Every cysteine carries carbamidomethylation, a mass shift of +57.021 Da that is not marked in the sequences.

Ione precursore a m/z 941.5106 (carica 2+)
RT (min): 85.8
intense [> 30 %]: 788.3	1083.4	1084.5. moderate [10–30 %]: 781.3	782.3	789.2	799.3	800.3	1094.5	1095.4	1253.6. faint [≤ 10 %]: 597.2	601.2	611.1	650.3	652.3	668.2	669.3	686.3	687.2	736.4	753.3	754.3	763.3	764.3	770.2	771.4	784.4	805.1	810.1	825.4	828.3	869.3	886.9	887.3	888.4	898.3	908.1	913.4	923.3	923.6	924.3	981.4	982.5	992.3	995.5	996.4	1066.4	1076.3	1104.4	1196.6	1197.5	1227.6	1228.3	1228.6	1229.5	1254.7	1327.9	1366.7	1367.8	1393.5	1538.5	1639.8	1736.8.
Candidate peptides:
1. TTALELGIPVVPGSDGEVK 0.90
Modifications: none | Formula: C83H140N20O29 | Explained intensity: 56% | Cleavages seen: 6 of 18 | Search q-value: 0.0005 | Precursor neutral mass: 1881.007 Da
Assigned peaks: 601.2 -> a6+; 668.2 -> b7-H2O+; 686.3 -> b7+; 687.2 -> b7+ M+1; 771.4 -> a8+; 781.3 -> b8-H2O+; 788.3 -> y8+; 789.2 -> y8+ M+1; 799.3 -> b8+; 869.3 -> y9-H2O+; 887.3 -> y9+; 995.5 -> b10+; 1066.4 -> y11-NH3+; 1083.4 -> y11+; 1094.5 -> b11+; 1095.4 -> b11+ M+1; 1196.6 -> y12+; 1197.5 -> y12+ M+1; 1253.6 -> y13+; 1254.7 -> y13+ M+1; 1366.7 -> y14+

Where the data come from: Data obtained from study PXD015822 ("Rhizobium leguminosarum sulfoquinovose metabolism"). The sample material stems from Rhizobium cf. leguminosarum. The sample: material: whole cell lysate; treatment: sulfoquinovose. Proteins were subjected to digestion with trypsin. The peptide ions were fragmented by CID; the mass spectrometer was LTQ Orbitrap Elite. Fragment m/z values are accurate only to about 0.5.